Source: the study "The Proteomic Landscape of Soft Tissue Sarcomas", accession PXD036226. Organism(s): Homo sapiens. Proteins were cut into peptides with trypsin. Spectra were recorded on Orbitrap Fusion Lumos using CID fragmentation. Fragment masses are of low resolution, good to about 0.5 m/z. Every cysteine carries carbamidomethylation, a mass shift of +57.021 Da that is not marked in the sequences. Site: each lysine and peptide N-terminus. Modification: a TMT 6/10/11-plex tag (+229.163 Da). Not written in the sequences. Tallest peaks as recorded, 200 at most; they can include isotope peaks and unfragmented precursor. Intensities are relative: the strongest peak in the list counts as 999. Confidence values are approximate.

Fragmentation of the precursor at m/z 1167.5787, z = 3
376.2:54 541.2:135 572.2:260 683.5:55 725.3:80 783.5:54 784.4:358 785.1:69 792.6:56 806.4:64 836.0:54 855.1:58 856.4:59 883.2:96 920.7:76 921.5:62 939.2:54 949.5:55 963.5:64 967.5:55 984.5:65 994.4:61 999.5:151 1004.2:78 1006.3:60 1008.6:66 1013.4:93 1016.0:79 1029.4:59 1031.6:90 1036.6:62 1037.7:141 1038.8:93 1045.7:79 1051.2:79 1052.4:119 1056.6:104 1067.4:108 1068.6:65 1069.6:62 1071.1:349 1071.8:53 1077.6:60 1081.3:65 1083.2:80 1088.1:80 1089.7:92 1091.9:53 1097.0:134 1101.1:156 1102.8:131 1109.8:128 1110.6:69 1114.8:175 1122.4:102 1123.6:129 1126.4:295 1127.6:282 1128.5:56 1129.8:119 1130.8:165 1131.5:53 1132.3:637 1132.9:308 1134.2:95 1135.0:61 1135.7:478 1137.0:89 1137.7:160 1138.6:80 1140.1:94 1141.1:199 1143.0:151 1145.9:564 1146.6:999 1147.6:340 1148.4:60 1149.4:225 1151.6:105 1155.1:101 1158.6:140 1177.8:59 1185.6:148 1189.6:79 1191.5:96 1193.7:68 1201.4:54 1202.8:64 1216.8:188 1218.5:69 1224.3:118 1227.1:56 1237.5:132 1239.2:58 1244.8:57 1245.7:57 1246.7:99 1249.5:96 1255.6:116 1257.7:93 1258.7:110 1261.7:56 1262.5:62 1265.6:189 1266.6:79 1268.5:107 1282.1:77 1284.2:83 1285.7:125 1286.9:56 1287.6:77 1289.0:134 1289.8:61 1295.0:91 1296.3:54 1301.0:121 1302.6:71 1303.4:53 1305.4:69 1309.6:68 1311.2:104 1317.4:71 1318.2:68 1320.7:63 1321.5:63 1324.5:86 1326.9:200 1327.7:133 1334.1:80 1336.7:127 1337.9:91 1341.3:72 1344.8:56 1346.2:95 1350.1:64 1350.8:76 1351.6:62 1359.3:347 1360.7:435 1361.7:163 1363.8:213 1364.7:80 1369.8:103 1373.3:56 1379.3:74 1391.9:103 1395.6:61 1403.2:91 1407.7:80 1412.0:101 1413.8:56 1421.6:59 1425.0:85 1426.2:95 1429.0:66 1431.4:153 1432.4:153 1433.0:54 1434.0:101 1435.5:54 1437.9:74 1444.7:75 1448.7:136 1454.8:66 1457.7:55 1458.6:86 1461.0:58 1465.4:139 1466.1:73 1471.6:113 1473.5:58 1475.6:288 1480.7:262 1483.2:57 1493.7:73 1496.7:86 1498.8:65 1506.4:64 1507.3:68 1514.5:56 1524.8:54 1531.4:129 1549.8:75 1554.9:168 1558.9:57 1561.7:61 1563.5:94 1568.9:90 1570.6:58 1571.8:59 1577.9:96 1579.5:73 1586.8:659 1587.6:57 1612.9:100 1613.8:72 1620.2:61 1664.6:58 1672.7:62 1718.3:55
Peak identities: 572.2 (y4), 784.4 (y6), 967.5 (y8-17), 984.5 (y8), 1071.1 (b17^2+), 1083.2 (y17^2+), 1146.6 (y18^2+), 1246.7 (y10), 1268.5 (y20^2+), 1336.7 (b11), 1337.9 (b11 M+1), 1359.3 (b22^2+), 1360.7 (y11), 1361.7 (y11 M+1), 1395.6 (y23^2+), 1407.7 (b23^2+), 1457.7 (y12-18), 1465.4 (b24^2+), 1475.6 (y12), 1480.7 (y25^2+), 1586.8 (y27^2+), 1612.9 (b13), 1613.8 (b13 M+1)
Putative peptide: VPDGLPSALEQLYM[Oxidation]EHN[Deamidated]NVYTVPDSYFR
Confidence in the match: 85%
Next best: VPDGLPSALEQLYM[Oxidation]EHNN[Deamidated]VYTVPDSYFR - 15%
The site of the modification is ambiguous.
Chemical formula: C155[13C]4H235N36[15N]O50S | Intensity explained: 23% | Bond coverage: 14 of 27 | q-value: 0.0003 | From protein: Fibromodulin (FMOD, Q06828) | Precursor neutral mass: 3499.714 Da